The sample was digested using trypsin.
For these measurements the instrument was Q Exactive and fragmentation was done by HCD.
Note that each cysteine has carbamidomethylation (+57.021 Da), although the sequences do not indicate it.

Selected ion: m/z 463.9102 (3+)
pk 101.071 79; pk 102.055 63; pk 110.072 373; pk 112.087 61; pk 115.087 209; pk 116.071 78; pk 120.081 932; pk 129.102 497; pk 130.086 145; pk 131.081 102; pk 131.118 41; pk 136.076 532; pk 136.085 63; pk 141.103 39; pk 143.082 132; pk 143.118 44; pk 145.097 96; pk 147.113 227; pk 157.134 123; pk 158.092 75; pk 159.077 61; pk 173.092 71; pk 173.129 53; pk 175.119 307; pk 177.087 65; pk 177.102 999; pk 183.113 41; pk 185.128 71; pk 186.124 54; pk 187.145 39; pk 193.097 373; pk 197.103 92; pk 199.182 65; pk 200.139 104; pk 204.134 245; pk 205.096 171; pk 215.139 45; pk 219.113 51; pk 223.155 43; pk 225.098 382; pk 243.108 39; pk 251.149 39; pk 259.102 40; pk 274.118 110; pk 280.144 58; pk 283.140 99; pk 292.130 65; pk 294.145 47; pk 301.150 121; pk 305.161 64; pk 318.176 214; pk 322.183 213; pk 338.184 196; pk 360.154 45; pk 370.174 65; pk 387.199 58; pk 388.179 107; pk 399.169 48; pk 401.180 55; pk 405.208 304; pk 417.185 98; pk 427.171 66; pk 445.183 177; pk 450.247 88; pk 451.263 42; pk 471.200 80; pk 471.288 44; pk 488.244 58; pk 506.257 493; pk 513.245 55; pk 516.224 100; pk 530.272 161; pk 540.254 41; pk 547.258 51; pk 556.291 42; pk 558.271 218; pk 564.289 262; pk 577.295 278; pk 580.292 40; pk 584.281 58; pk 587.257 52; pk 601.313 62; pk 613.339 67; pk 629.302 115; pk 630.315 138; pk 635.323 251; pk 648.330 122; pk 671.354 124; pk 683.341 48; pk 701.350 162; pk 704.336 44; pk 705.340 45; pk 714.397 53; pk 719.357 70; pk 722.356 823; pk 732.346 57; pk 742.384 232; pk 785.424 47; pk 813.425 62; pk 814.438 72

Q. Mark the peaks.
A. 147.113 [y1] | 204.134 [y2] | 318.176 [y3] | 405.208 [y4] | 506.257 [y5] | 577.295 [y6] | 648.330 [y7] | 445.183 [b4] | 558.271 [b5] | 671.354 [b6] | 742.384 [b7] | 813.425 [b8] | 129.102 [y1-H2O] | 130.086 [y1-NH3] | 186.124 [y2-H2O] | 301.150 [y3-NH3] | 387.199 [y4-H2O] | 388.179 [y4-NH3] | 488.244 [y5-H2O] | 280.144 [y6-H2O²⁺] | 630.315 [y7-H2O] | 701.350 [y8-H2O] | 814.438 [y9-H2O] | 427.171 [b4-H2O] | 540.254 [b5-H2O] | 193.097 [a2] | 417.185 [a4] | 530.272 [a5] | 714.397 [a7] | 259.102 [int(SNG)] | 338.184 [int(SHI)] | 360.154 [int(TSNG)] | 451.263 [int(SHIL)] | 110.072 [H immonium] | 136.076 [Y immonium]

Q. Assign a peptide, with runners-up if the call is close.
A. GYSHILAAATSNGK
Reliability: near certain, 99%

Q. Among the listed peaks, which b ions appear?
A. b4, b5, b6, b7 and b8.

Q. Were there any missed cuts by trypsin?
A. Missed cleavages: none.

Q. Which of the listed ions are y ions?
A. y1, y2, y3, y4, y5, y6 and y7.

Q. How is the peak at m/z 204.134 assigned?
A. The peak at m/z 204.134 is the ion y2, which here means the last 2 residues (GK), charge 1+.